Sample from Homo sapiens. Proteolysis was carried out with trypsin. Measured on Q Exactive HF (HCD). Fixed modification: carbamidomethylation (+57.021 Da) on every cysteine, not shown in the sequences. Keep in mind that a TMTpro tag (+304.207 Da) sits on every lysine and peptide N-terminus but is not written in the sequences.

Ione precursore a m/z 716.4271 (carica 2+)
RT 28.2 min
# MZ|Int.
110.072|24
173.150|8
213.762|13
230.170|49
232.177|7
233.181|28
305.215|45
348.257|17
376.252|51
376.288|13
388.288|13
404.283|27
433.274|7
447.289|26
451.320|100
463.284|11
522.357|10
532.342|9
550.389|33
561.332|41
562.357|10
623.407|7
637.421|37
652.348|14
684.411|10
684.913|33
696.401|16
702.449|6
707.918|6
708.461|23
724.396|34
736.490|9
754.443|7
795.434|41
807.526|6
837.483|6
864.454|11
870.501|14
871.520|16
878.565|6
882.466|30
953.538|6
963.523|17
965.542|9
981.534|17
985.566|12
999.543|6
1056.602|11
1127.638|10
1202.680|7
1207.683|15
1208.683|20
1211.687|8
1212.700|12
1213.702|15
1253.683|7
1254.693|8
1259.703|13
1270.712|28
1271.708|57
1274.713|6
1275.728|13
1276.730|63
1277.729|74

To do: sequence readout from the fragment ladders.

For precursor m/z 716.4271 and charge 2+: neutral mass 1430.840 Da.

Series: y; read from: C-terminus; start: water plus a proton (19.018):
y1 451.320: +432.302 = K(+304.21)
y2 550.389: +99.069 = V
y3 637.421: +87.032 = S
y4 708.461: +71.040 = A
y5 871.520: +163.059 = Y
y6 985.566: +114.046 = N
y7 1056.602: +71.036 = A
Difference between MH+ and the last y ion: 375.24 = A with the terminal +304.21

Reading the b ions from the N-terminus, with a proton (1.007) as the start:
b1 376.252: +375.245 = A with the terminal +304.21
b2 447.289: +71.037 = A
b3 561.332: +114.043 = N
b4 724.396: +163.064 = Y
b5 795.434: +71.038 = A
b6 882.466: +87.032 = S
b7 981.534: +99.068 = V
What is left from the last b ion to MH+ less water: 432.30 = K(+304.21)

AANYASVK matches; calculated mass 1430.838 Da.

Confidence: 99%
Labelled peaks: {"intact tag": 305.215, "a_1": 348.257, "b_1": 376.252, "b_2": 447.289, "y_1": 451.320, "y_2": 550.389, "b_3": 561.332, "y_3": 637.421, "a_4": 696.401, "precursor-NH3 2+": 707.918, "y_4": 708.461, "b_4": 724.396, "b_5": 795.434, "b_6-H2O": 864.454, "y_5": 871.520, "b_6": 882.466, "a_7": 953.538, "b_7-H2O": 963.523, "b_7": 981.534, "y_6": 985.566, "y_7": 1056.602}